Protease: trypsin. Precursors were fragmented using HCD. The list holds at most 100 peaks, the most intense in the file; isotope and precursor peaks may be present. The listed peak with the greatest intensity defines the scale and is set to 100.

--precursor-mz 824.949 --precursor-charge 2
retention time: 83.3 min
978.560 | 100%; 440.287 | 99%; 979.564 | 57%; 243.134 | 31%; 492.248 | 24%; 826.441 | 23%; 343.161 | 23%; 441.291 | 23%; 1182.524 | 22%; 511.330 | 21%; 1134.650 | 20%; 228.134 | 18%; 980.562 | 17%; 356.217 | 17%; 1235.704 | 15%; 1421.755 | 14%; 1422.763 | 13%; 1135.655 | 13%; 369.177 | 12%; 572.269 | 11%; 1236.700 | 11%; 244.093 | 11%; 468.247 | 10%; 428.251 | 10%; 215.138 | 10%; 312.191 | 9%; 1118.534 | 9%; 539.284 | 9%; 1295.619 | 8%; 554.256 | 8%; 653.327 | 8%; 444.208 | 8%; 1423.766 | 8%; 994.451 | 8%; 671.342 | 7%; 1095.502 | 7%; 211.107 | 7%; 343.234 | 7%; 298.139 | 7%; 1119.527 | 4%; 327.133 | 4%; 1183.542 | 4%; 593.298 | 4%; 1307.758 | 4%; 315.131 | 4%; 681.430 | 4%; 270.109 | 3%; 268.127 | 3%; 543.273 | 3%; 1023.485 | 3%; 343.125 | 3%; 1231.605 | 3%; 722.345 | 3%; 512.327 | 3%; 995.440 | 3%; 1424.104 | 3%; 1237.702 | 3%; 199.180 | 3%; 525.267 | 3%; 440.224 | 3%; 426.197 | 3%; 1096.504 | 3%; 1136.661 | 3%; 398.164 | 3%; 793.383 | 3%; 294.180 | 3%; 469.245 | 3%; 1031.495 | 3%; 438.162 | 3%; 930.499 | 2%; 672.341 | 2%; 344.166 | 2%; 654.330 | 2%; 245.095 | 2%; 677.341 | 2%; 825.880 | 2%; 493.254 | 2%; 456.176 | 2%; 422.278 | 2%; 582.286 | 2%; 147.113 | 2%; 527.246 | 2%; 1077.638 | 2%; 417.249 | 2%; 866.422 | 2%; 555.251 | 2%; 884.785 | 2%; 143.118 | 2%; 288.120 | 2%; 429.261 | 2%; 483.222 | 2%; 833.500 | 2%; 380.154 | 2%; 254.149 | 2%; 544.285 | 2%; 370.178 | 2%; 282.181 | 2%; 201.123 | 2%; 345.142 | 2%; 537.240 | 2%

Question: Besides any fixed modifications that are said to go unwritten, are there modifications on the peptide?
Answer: Modifications to report: none.

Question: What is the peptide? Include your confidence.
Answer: {"VQDATGVPAEAVAPPVK": "99%"}

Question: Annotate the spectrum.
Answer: 147.113: y1 | 211.107: b2-NH3 | 228.134: b2 | 244.093: internal-QD | 245.095: internal-QD isotope | 254.149: internal-GVP | 270.109: internal-DAT-H2O | 288.120: internal-DAT | 294.180: internal-PPV | 298.139: internal-PAE | 315.131: internal-QDA | 343.161: b3 | 343.234: y3 | 344.166: b3 isotope | 345.142: internal-DATG | 369.177: internal-PAEA | 370.178: internal-PAEA isotope | 422.278: y4-H2O | 440.287: y4 | 441.291: y4 isotope | 468.247: internal-PAEAV | 511.330: y5 | 539.284: internal-PAEAVA | 554.256: b6-H2O | 555.251: b6-NH3 | 572.269: b6 | 653.327: b7-H2O | 654.330: b7-H2O isotope | 671.342: b7 | 672.341: b7 isotope | 681.430: y7 | 978.560: y10 | 979.564: y10 isotope | 980.562: y10 2nd isotope | 1077.638: y11 | 1134.650: y12 | 1135.655: y12 isotope | 1136.661: y12 2nd isotope | 1235.704: y13 | 1236.700: y13 isotope | 1237.702: y13 2nd isotope | 1421.755: y15 | 1422.763: y15 isotope | 1423.766: y15 2nd isotope
Further peaks fit a co-eluting peptide: LEILSTSNAETPM(ox)TK, 2+, precursor 825.92. Ions: 243.134: b2 | 356.217: b3 | 492.248: y4 | 593.298: y5 | 994.451: y9 | 1095.502: y10 | 1182.524: y11 | 1295.619: y12